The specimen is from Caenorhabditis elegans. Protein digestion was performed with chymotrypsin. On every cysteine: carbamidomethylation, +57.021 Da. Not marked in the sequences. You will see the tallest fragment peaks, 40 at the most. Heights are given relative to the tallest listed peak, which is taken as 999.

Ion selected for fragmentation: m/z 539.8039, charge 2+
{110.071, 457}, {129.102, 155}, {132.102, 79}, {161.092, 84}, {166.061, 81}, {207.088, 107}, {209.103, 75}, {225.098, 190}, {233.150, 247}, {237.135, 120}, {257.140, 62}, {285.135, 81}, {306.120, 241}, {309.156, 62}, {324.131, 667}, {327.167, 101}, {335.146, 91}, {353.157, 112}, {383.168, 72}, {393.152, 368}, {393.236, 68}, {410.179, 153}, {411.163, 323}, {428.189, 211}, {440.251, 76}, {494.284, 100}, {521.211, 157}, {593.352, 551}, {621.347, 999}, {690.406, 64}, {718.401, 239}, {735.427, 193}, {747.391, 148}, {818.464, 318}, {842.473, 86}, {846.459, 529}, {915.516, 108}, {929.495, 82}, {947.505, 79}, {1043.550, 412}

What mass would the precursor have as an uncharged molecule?
Mass (neutral) 1077.593 Da, computed as (m/z − 1.00728) × 2.

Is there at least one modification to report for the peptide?
Negative.

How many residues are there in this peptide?
It contains 9 residues.

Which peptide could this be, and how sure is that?
VHREVPQTL
Chance of being right: 99%
Other candidates: none found

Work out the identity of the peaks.
b5 621.347; a5 593.352; b7 846.459; imm. H 110.071; a7 818.464; y2 233.150; b6 718.401; b2 237.135; PQT internal 327.167; y7 842.473; b8-H2O 929.495; y1 132.102; b8 947.505; y4-H2O 440.251; b3 393.236; a6 690.406; PQT-H2O internal 309.156

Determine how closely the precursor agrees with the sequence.
The calculated m/z is 539.8038, so the error is +0.1 ppm.

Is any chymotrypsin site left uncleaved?
No missed cleavages.

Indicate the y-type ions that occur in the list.
y1, y2 and y7.